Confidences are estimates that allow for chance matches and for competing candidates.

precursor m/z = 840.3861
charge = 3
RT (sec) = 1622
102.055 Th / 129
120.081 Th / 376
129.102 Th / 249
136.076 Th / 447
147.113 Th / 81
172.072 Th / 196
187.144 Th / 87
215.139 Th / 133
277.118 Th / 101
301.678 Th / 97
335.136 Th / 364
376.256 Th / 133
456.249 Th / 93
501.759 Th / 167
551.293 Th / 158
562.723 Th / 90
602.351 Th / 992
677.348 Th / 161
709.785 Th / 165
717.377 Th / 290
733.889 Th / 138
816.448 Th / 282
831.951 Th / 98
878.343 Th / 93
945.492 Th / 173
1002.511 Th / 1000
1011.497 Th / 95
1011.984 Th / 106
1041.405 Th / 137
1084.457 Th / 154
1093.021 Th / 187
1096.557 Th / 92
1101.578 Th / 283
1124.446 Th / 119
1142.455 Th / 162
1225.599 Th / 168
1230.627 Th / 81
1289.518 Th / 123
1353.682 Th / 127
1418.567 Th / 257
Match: NGYYGDHAYTFEVGEVDPETKK
How sure: almost certain
Theoretical neutral mass: 2518.1288 Da
Intensity explained: 82%
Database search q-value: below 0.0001
Organism: Cellulophaga lytica
Neutral mass: 2518.136 Da
Order not shown by the fragments: N1-G2, Y4-A8, P18-E19, T20-K21
Ion assignments: 147.113 = y(1); 376.256 = y(3); 602.351 = y(5); 301.678 = y(5)^2; 717.377 = y(6); 816.448 = y(7); 945.492 = y(8); 1002.511 = y(9); 501.759 = y(9)^2; 1101.578 = y(10); 551.293 = y(10)^2; 1230.627 = y(11); 172.072 = b(2); 335.136 = b(3); 878.343 = b(8); 1041.405 = b(9); 1142.455 = b(10); 1289.518 = b(11); 1418.567 = b(12); 709.785 = b(12)^2; 129.102 = y(1)-H2O; 1124.446 = b(10)-H2O; 562.723 = b(10)-H2O^2; 277.118 = internal-FE; 456.249 = internal-PETK; 102.055 = imm. E; 120.081 = imm. F; 136.076 = imm. Y

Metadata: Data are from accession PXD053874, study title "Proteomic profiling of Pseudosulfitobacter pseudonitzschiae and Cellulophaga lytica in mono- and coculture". Species in the dataset: Cellulophaga lytica and Pseudosulfitobacter pseudonitzschiae. Conditions of this sample: material: cells from agar colonies; medium: RMAR agar (1.2% agar). Digestion of the proteins employed trypsin. Instrument: Orbitrap Exploris 480 (fragmentation by HCD).